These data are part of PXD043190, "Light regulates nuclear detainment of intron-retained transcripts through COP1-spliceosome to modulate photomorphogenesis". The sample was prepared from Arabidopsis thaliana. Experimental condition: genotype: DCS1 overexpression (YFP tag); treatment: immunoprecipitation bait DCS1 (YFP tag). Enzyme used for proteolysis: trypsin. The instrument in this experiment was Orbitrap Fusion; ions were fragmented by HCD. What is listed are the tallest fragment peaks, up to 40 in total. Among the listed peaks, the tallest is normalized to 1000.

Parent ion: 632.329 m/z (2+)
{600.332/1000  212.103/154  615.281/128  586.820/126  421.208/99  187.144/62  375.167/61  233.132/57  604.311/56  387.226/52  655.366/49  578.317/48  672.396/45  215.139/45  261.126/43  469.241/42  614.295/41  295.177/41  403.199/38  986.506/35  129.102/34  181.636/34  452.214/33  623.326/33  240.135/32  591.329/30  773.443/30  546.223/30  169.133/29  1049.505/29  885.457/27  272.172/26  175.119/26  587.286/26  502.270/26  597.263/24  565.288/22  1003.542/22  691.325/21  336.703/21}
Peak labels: 175.119 y1+ +R | 272.172 y2+ +P | 672.396 y5+ +PFR | 336.703 y5++ | 773.443 y6+ +T | 387.226 y6++ | 1003.542 y8+ +TE | 502.270 y8++ | 261.126 b2+ +M[Oxidation]L | 655.366 y5-NH3+ | 885.457 y7-NH3+ | 986.506 y8-NH3+ | 233.132 a2+ | 600.332 precursor-CH4SO++ | 623.326 precursor-H2O++
Hits:
1. M[Oxidation]LTETPFRPR: 0.99
PTMs: oxidation on M1; Theoretical neutral mass: 1262.6441 Da; Intensity explained: 54%; Neutral mass: 1262.643 Da; Order not shown by the fragments: M1-L2, T3-E4, P6-R8